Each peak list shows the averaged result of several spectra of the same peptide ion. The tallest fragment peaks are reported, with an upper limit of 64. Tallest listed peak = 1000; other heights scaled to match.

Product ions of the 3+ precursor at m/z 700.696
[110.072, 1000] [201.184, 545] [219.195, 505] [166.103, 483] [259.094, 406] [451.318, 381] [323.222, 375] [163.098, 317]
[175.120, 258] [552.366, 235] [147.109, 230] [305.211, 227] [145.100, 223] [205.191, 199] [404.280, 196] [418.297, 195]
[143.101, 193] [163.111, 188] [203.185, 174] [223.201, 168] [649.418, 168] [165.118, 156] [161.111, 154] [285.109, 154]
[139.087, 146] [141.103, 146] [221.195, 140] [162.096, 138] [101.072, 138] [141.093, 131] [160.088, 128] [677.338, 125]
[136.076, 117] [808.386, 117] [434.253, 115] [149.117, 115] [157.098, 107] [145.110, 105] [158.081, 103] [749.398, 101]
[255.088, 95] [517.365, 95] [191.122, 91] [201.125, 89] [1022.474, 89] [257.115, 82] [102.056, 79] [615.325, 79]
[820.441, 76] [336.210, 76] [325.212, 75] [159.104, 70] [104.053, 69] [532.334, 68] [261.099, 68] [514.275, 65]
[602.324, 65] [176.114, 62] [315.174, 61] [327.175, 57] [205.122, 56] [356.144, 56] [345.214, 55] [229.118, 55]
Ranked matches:
* (+304.21)-EAGN(+0.98)MVDLDSNPTK(+304.21), probability 0.90
Elemental formula: C74[13C]14H146N22[15N]2O32S
Bond coverage: 7 of 13
Species: Escherichia coli
Residues the ladder does not order: A2-N4, V6-D7, L8-N11
Peak labels:
  451.318 y1+
  552.366 y2+
  649.418 y3+
  325.212 y3++
  434.253 b1+
  677.338 b4+
  808.386 b5+
  1022.474 b7+
  102.056 immonium E
  104.053 immonium M
  305.211 intact tag

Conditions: The sample analysed here came from Escherichia coli. Fragmentation mode: HCD.